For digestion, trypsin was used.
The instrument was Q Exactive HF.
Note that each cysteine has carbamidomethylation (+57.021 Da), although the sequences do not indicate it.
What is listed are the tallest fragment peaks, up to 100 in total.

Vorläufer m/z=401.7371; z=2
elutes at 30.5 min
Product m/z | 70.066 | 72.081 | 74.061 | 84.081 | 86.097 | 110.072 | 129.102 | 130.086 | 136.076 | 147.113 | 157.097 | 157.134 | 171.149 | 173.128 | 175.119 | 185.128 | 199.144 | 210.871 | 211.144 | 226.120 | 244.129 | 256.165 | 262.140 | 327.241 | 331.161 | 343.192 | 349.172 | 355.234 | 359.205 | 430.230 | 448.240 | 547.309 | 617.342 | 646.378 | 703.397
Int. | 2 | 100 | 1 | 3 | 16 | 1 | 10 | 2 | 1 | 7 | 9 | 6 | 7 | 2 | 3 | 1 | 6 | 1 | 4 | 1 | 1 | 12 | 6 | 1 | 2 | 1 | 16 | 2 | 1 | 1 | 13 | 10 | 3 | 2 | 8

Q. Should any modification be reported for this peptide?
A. No reportable modification.

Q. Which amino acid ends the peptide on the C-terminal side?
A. K, lysine.

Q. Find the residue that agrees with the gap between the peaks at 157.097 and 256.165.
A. The peaks are 99.068 apart, matching valine (V) with residue mass 99.068.

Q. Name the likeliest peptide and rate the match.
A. VGVVVSDK - secure, 99%

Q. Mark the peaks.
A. 72.081 (imm V); 84.081 (imm K-17); 129.102 (a2); 130.086 (y1-17); 147.113 (y1); 157.097 (b2); 171.149 (internal VV-28); 199.144 (internal VV); 244.129 (y2-18); 256.165 (b3); 262.140 (y2); 327.241 (a4); 331.161 (y3-18); 349.172 (y3); 355.234 (b4); 430.230 (y4-18); 448.240 (y4); 547.309 (y5); 646.378 (y6); 703.397 (y7)

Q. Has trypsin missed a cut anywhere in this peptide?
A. None.